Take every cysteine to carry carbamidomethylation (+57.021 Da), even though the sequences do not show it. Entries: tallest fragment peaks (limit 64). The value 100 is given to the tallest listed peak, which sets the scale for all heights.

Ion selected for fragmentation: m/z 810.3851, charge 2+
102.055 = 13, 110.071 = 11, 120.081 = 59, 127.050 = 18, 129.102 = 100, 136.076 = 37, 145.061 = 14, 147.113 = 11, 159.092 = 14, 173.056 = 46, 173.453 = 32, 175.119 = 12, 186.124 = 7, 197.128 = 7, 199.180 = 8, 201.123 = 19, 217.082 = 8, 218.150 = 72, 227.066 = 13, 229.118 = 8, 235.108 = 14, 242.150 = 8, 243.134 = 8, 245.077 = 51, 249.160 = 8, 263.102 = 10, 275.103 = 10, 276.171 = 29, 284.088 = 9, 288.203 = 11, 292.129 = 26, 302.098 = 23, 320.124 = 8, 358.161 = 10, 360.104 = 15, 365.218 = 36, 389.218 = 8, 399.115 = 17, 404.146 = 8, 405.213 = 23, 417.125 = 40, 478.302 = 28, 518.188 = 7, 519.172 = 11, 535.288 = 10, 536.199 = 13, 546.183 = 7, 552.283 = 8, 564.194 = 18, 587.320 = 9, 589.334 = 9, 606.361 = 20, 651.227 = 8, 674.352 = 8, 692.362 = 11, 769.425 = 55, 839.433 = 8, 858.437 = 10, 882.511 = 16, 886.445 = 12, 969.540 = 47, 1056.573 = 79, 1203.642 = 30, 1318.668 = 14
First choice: GDEDFSSIYQLFKA
Confidence in the match: almost certain
Next best: n/a
Modifications: none
Chemical formula: C74H106N16O25
Calculated monoisotopic mass: 1618.7515 Da
Intensity explained: 71%
Order taken from the database: G1-D2, K13-A14
Assigned peaks: 218.15 y2; 365.22 y3; 478.30 y4; 606.36 y5; 769.43 y6; 882.51 y7; 969.54 y8; 1056.57 y9; 1203.64 y10; 1318.67 y11; 173.06 b2; 302.10 b3; 417.13 b4; 564.19 b5; 651.23 b6; 201.12 y2-NH3; 589.33 y5-NH3; 284.09 b3-H2O; 399.12 b4-H2O; 546.18 b5-H2O; 145.06 a2; 536.20 a5; 217.08 internal DE-CO; 227.07 internal DE-H2O; 235.11 internal FS; 242.15 internal QL; 245.08 internal DE; 263.10 internal DF; 276.17 internal FK; 292.13 internal YQ; 360.10 internal DED; 389.22 internal QLF; 405.21 internal IYQ; 552.28 internal YQLF; 102.06 imm. E; 120.08 imm. F; 136.08 imm. Y

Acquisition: The study covers Sulfurospirillum multivorans and Sulfurospirillum cavolei NBRC 109482. Recorded for this sample: material: cells; extract: crude extract, short SDS gel cleanup. enzyme=trypsin. Mass spectrometer Orbitrap Fusion, fragmentation HCD.